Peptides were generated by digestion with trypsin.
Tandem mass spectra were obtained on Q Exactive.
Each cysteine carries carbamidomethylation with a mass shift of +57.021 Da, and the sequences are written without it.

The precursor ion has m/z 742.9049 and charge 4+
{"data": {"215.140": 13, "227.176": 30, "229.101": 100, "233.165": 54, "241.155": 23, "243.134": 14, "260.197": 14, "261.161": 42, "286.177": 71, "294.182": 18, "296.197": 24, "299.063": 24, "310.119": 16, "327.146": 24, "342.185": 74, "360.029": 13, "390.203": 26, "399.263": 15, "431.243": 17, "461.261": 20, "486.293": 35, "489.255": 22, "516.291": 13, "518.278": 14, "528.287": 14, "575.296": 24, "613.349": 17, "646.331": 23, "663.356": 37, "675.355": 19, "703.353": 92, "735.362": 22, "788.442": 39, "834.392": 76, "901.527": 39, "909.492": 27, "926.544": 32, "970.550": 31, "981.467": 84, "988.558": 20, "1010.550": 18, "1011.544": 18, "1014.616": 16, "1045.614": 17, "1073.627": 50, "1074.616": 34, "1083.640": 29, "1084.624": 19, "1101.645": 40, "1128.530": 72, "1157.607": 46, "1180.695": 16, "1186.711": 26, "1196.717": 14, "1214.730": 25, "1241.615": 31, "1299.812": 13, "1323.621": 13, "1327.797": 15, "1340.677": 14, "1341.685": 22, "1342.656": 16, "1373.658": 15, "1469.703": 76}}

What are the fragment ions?
y7 at 703.353; y9 at 981.467; y8 at 834.392; y13 at 1469.703; int IPM at 342.185; y10 at 1128.530; b3 at 286.177; b10 at 1073.627; b9 at 926.544; y11 at 1241.615; b11 at 1186.711; y5 at 575.296; y6 at 646.331; y13++ at 735.362; int PMLF at 489.255; y2 at 294.182; y3 at 431.243; a10 at 1045.614; b4 at 399.263; y4 at 518.278

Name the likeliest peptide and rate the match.
TALLASRVNFLLSIPMLFFMGAGSHFK
Probability correct: 0.99
Likely interfering peptide: FLEILGIFDPLKDAGLPELK (3+), giving y2 at 260.197; b2 at 261.161; b3 at 390.203; y4 at 486.293; y10 at 1083.640; y11 at 1180.695